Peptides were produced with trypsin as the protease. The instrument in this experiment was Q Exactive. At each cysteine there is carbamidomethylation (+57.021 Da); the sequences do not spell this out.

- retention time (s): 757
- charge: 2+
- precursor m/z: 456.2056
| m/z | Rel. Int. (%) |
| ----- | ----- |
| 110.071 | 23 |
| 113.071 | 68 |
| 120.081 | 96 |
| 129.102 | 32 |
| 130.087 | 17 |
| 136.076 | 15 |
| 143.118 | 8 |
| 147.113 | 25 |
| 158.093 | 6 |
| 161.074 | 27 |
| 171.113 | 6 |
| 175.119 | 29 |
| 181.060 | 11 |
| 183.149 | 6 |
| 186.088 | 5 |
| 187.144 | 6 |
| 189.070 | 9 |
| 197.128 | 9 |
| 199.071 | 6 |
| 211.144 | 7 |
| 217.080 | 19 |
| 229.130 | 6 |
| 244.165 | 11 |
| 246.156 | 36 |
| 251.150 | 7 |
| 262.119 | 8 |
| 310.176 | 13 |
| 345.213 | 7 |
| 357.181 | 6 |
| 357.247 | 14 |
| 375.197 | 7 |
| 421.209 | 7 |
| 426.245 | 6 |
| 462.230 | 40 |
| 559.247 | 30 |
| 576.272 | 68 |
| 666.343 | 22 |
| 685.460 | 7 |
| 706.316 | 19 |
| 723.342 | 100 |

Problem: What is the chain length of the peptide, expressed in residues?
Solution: 8 amino acid residues.

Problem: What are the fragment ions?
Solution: y1 +R (175.119), y2 +A (246.156), y3 +E (375.197), y4 +S (462.230), y5 +N (576.272), y6 +F (723.342), b2 +GM (189.070), y1-NH3 (158.093), y2-NH3 (229.130), y5-NH3 (559.247), y6-NH3 (706.316), a2 (161.074), int SE-H2O (199.071), int SE (217.080), int FN (262.119), immonium F (120.081)

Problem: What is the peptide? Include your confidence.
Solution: GMFNSEAR (high)

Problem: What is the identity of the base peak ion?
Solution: The peak at m/z 723.342 is y6: the last 6 residues (FNSEAR), charge 1+.

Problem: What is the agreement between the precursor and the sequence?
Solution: Error in ppm: -0.1 (calculated m/z 456.2056).